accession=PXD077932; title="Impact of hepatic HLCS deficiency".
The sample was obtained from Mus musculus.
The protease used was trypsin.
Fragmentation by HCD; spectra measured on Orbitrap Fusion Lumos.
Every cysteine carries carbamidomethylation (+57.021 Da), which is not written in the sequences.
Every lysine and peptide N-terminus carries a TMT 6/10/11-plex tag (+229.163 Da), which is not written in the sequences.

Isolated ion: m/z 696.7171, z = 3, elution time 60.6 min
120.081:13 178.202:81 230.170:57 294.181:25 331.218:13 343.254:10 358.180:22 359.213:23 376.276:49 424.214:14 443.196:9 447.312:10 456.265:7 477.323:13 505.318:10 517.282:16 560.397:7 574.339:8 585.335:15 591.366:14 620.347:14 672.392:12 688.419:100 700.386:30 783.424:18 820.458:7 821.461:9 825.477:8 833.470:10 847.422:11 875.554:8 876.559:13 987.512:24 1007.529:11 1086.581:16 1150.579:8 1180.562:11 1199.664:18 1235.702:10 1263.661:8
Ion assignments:
y1 +K	376.276
y2 +T	477.323
y3 +N	591.366
y4 +P	688.419
y5 +H	825.477
b1 +E	359.213
b2 +P	456.265
b4 +PF	700.386
b5 +M[Oxidation]	847.422
b8 +FGV	1150.579
b9 +L	1263.661
y3-NH3	574.339
b5-CH4SO	783.424
b7-CH4SO	987.512
b8-CH4SO	1086.581
b9-CH4SO	1199.664
a1	331.218
a4	672.392
Imm-F	120.081
tag ion	230.170
Putative peptide: EPPFM[Oxidation]FGVLHPNTK
Reliability: 0.99
Other possibilities: -
Modifications: oxidation on M5
Formula: C92[13C]8H152N20[15N]2O24S
Calculated mass: 2087.1280 Da
Mass error: +0.7 ppm
Explained intensity: 59%
Bonds covered: 10 of 13
From protein: Adipocyte plasma membrane-associated protein (Apmap, Q9D7N9)
Residues: 73-86
Residues whose order the peaks leave open: P3-F4, F6-V8